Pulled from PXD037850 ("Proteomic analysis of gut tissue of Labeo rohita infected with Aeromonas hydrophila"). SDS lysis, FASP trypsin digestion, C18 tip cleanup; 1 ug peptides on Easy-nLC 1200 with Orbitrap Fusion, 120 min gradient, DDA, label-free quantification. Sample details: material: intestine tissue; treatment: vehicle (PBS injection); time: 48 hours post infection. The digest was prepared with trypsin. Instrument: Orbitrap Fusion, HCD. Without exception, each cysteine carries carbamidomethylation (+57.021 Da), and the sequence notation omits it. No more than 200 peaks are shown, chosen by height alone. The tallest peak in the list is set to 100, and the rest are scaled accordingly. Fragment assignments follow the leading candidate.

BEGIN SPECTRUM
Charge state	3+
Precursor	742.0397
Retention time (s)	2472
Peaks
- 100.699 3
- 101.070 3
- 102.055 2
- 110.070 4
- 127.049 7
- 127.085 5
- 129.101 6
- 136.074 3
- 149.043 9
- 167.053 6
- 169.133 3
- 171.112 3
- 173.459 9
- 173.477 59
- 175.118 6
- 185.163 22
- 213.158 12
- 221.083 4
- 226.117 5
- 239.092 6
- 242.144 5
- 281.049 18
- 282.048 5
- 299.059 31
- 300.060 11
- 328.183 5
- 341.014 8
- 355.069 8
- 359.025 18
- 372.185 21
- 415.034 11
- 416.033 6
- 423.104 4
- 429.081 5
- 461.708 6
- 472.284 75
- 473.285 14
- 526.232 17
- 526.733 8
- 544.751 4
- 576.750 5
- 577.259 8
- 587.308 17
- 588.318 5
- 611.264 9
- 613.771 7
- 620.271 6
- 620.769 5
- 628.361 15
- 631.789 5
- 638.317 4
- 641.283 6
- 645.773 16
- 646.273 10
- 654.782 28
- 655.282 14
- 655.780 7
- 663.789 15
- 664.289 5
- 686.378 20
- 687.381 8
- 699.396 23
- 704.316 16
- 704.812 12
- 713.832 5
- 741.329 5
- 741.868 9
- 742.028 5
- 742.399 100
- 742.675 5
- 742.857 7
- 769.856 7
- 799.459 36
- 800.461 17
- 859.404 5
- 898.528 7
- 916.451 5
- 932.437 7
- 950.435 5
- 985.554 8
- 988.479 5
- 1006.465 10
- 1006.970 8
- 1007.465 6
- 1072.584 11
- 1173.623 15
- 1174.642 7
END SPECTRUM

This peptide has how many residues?
The peptide has 20 residues.

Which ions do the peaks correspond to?
175.118  y1
472.284  y4
587.308  y5
686.378  y6
799.459  y7
898.528  y8
985.554  y9
1072.584  y10
1173.623  y11
1006.465  y18++
213.158  b2
638.317  b6
461.708  b8++
526.232  b9++
576.750  b10++
620.271  b11++
663.789  b12++
769.856  b14++
611.264  b11-H2O++
654.782  b12-H2O++
704.316  b13-H2O++
185.163  a2
742.028  precursor+++
328.183  int(LVD)
102.055  imm. E
110.070  imm. H
473.285  y4 iso1
526.733  b9++ iso1
620.769  b11++ iso1
655.282  b12-H2O++ iso1
655.780  b12-H2O++ iso2
664.289  b12++ iso1
687.381  y6 iso1
704.812  b13-H2O++ iso1
800.461  y7 iso1
1006.970  y18++ iso1
1007.465  y18++ iso2

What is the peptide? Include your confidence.
LVNSHSM[Oxidation]HETSSVLVDPVTR [0.99]

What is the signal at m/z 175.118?
At m/z 175.118: y1, corresponding to the last residue (R), charge 1+.

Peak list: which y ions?
y1, y4, y5, y6, y7, y8, y9, y10, y11 and y18.

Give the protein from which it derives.
Filamin-A-like isoform X2 (ROHU_022969, A0A498MUQ8), residues 2362 to 2381; the same sequence is also encoded elsewhere (other genes: 1).

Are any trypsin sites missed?
Zero missed sites.